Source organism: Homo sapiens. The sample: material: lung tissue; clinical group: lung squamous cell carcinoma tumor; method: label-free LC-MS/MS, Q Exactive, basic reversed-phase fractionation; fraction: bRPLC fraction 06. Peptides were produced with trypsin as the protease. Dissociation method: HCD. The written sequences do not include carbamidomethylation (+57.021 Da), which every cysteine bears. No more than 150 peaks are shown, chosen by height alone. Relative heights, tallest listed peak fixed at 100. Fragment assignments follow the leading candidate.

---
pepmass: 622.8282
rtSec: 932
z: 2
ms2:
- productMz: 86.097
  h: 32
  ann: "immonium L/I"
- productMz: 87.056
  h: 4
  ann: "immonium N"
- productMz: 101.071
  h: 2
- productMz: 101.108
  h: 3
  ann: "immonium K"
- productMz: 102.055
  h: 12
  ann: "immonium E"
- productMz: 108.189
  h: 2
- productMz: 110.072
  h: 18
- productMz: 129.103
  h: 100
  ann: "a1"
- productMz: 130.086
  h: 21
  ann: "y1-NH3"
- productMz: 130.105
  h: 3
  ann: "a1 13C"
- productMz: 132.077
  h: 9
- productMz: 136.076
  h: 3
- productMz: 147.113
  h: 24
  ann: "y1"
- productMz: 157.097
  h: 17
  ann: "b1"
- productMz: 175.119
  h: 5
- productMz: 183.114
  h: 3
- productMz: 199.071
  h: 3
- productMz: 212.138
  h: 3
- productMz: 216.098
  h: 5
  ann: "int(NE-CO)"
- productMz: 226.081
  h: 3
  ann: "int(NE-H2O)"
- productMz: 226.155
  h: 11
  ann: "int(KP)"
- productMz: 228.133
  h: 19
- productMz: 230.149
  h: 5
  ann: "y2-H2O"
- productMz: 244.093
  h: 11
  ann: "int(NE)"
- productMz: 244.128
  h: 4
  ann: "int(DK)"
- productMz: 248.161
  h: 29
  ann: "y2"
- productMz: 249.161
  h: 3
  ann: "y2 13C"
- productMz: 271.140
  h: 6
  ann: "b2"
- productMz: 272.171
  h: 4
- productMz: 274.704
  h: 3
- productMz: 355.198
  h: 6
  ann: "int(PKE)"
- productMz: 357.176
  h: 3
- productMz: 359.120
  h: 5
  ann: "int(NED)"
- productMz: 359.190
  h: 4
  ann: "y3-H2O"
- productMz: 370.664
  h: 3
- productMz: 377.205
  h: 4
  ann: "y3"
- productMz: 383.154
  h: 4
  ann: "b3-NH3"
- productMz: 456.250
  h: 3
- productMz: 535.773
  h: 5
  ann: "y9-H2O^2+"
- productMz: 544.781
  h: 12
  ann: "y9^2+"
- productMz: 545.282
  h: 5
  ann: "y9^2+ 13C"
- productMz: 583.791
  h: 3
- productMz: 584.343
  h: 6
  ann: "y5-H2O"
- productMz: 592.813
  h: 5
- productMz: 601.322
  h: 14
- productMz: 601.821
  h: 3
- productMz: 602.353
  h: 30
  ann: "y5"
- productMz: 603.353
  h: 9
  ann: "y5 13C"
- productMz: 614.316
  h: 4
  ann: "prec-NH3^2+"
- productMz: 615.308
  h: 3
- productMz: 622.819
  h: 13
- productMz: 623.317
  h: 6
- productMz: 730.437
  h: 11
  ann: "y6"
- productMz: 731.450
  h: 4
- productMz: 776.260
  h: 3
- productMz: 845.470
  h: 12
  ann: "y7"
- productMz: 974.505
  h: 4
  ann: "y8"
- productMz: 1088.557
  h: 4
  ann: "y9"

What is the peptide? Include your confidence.
[Carbamyl]-LNEDKPKETK
Confidence: 0.99
Other contenders: n/a